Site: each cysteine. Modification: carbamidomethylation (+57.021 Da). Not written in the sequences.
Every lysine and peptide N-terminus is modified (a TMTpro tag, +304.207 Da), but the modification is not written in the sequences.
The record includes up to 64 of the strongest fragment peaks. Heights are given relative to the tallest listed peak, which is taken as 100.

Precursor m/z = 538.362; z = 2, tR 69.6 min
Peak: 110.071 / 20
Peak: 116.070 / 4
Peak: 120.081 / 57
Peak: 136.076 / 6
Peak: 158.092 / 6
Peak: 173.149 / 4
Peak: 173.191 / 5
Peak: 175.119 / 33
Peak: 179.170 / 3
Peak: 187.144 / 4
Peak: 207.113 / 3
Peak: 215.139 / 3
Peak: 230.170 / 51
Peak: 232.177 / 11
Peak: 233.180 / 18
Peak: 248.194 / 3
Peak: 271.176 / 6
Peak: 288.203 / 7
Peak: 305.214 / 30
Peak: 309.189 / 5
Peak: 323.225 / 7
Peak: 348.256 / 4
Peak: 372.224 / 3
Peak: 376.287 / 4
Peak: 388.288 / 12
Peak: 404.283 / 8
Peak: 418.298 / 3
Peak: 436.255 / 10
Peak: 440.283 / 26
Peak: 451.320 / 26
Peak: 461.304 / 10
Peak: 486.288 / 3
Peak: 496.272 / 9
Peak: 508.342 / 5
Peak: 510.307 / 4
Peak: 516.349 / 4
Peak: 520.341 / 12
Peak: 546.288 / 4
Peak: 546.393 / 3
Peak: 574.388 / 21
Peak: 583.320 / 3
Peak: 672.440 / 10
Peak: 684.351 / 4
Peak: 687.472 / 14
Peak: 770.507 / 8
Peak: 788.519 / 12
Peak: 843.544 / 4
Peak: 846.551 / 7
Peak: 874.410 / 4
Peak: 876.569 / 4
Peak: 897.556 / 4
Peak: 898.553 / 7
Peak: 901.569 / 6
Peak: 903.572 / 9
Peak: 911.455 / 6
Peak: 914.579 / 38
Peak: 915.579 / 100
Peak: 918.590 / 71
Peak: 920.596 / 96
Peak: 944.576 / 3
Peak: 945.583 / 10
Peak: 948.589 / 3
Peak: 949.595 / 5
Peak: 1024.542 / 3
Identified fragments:
- 175.119: y1+ +R
- 288.203: y2+ +L
- 672.440: y6+
- 404.283: b1+ +V
- 461.304: b2+ +G
- 574.388: b3+ +I
- 687.472: b4+ +L
- 788.519: b5+ +T
- 158.092: y1-NH3+
- 271.176: y2-NH3+
- 372.224: y3-NH3+
- 770.507: b5-H2O+
- 376.287: a1+
- 546.393: a3+
- 305.214: intact tag
Proposed peptide: VGILTLR (99%)
Modifications: only the fixed ones | Molecular formula: C43[13C]7H91N11[15N]2O12 | Monoisotopic mass: 1074.7086 Da | Matched intensity: 20% | Bond coverage: 6 of 6 | Protein match: THO complex subunit 5 homolog (Thoc5, Q68FX7) | Residues whose order the peaks leave open: none

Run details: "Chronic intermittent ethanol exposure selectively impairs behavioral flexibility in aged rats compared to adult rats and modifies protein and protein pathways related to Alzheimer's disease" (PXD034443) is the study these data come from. The analysed material came from Rattus norvegicus. Experimental condition: material: hippocampus; time: young adult (8 weeks old at start); tmt mix: ethanol gavage and water gavage rats; fraction: 20. Protease used: trypsin. Instrument = Q Exactive HF.